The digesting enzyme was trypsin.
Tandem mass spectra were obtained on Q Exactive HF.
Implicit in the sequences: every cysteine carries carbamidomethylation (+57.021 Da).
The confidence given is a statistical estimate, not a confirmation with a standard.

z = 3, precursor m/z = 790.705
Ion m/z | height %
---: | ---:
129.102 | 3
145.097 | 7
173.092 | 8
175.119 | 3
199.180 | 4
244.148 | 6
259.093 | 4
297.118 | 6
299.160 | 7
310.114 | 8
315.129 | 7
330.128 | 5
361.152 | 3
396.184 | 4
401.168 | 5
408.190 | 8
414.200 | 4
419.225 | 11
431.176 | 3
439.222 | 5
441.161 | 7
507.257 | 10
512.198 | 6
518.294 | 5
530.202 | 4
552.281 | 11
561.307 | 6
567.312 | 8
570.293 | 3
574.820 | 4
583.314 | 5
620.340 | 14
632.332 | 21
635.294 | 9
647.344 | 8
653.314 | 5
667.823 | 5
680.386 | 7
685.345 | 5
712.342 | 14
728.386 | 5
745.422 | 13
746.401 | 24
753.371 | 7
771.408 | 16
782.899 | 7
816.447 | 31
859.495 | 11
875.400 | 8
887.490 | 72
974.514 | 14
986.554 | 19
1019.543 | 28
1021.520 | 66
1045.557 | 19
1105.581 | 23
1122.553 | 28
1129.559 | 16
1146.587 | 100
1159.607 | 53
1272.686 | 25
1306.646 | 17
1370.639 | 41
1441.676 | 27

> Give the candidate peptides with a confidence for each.
TAEEEAAVQATM(ox)TPDELKEYK [0.99]

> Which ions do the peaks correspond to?
129.102: y1-H2O, 145.097: a2, 173.092: b2, 330.128: int AEE, 431.176: b4, 439.222: y3, 567.312: y4, 635.294: y10(2+), 680.386: y5, 712.342: y12-H2O(2+), 1021.520: y8, 1122.553: y9, 1306.646: y11-CH4SO, 1370.639: y11, 1441.676: y12

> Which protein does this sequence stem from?
Uncharacterized protein (PPAR00522_LOCUS9588, A0A7S0UW67, Polytomella parva), residues 711 to 731.